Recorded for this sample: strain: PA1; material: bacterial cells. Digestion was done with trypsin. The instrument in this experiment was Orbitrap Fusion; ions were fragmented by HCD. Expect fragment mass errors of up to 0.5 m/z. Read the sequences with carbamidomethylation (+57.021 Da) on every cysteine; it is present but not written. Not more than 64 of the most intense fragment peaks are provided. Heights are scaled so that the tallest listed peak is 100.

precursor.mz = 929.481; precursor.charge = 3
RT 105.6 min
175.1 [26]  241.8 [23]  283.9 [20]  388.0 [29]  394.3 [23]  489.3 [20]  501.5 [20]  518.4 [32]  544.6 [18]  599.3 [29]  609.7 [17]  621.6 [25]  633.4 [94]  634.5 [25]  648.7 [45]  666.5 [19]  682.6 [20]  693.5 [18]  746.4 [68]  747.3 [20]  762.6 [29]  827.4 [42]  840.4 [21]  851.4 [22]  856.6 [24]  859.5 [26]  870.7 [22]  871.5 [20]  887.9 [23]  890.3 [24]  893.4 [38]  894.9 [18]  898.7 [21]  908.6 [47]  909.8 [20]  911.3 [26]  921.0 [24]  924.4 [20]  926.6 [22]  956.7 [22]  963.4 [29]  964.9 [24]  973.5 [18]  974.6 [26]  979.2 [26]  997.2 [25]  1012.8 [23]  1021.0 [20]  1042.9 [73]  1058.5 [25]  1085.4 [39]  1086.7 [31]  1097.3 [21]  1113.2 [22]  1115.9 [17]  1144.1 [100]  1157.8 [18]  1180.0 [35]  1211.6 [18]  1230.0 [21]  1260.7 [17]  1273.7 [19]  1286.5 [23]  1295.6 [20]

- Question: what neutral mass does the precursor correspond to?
  Computed: 2785.421 Da. Method: (m/z − 1.00728) × 3.

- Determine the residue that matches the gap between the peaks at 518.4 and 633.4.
  The residue mass of aspartate (D) is 115.0, which matches the gap of 115.0.

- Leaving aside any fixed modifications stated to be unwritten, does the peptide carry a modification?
  No, nothing to report.

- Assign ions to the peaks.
  y6	633.4
y20^2+	1042.9
y7	746.4
y5	518.4
y10 or b12	1086.7
y8	859.5
y1	175.1
y6 isotope	634.5
y16^2+ or b18^2+	851.4
y24^2+	1230.0
b19-H2O^2+	898.7
b21^2+	1021.0
y7 isotope	747.3
y9	973.5
y11	1157.8
b15^2+	693.5

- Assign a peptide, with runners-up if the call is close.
  1) AGISTATTGAVREAVDEALNLLDSGQAR, near certain

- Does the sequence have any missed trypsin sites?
  It contains 1, located after R12.

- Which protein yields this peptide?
  2,3,4,5-tetrahydropyridine-2,6-dicarboxylate N-succinyltransferase (dapD, A9W317), residues 18 to 45.